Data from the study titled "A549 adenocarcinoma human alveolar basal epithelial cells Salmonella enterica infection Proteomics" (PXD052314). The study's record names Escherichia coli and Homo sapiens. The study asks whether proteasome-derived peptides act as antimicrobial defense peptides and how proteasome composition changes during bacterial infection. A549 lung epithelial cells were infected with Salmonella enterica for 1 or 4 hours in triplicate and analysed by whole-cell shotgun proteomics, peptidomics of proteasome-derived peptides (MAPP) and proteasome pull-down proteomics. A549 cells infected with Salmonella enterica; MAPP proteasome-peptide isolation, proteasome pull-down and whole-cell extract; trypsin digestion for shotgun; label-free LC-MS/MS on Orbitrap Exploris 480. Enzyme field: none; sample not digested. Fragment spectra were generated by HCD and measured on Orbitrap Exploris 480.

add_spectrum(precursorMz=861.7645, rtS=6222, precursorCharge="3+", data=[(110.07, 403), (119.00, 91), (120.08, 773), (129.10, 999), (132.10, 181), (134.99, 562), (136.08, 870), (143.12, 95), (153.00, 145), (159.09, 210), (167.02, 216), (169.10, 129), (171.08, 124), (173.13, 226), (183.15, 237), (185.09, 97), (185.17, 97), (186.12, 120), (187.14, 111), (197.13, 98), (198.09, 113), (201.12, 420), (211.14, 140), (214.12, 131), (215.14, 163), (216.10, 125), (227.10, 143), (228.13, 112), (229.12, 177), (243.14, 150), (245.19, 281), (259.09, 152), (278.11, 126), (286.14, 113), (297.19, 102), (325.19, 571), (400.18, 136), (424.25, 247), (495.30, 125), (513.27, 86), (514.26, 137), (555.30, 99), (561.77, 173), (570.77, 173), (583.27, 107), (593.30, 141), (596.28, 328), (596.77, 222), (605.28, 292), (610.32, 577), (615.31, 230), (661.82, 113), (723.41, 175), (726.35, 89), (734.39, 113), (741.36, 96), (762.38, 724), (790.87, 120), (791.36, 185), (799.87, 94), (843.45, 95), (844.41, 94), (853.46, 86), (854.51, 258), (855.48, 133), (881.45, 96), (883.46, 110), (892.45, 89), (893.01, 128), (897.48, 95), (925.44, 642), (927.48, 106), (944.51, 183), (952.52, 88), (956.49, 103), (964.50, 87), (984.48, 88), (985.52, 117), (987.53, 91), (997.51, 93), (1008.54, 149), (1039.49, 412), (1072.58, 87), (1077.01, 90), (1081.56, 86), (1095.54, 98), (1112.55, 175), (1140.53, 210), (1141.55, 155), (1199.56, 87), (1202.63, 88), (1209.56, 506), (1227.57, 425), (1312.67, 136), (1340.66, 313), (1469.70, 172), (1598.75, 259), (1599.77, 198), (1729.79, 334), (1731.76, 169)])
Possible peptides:
  RDIETFYNTSIEEMPLNVADLI	fairly confident
Modifications: none
Formula: C114H179N27O39S
Theoretical neutral mass: 2582.2574 Da
Precursor error: +5.5 ppm
Cleavages seen: 15 of 21
Protein: Eukaryotic initiation factor 4A-I (EIF4A1, P60842)
Position in protein: 385-406
Observed mass: 2582.272 Da
Order not fixed by the main ion series: R1-E4, P15-V18
Marked peaks:
* 120.08 = imm F
* 132.10 = y1
* 136.08 = imm Y
* 173.13 = internal-SI-CO
* 183.15 = internal-PL-CO
* 186.12 = internal-NV-CO
* 198.09 = internal-NT-H2O
* 201.12 = internal-SI
* 211.14 = internal-PL
* 214.12 = internal-NV
* 215.14 = internal-IE-CO
* 216.10 = internal-NT
* 228.13 = internal-LN
* 229.12 = internal-DI
* 243.14 = internal-IE
* 245.19 = y2
* 259.09 = internal-EE
* 278.11 = internal-YN
* 286.14 = internal-VAD
* 325.19 = internal-PLN
* 400.18 = internal-NVAD
* 424.25 = internal-PLNV
* 495.30 = internal-PLNVA
* 514.26 = b4
* 561.77 = b9-H2O++
* 570.77 = b9++
* 605.28 = b10-H2O++
* 610.32 = internal-PLNVAD
* 615.31 = b5
* 661.82 = b11-H2O++
* 726.35 = b12-H2O++
* 762.38 = b6
* 790.87 = b13-H2O++
* 791.36 = b13-NH3++
* 799.87 = b13++
* 854.51 = y8
* 925.44 = b7
* 985.52 = y9
* 1039.49 = b8
* 1077.01 = b18++
* 1112.55 = b19++
* 1140.53 = b9
* 1209.56 = b10-H2O
* 1227.57 = b10
* 1340.66 = b11
* 1469.70 = b12
* 1598.75 = b13
* 1729.79 = b14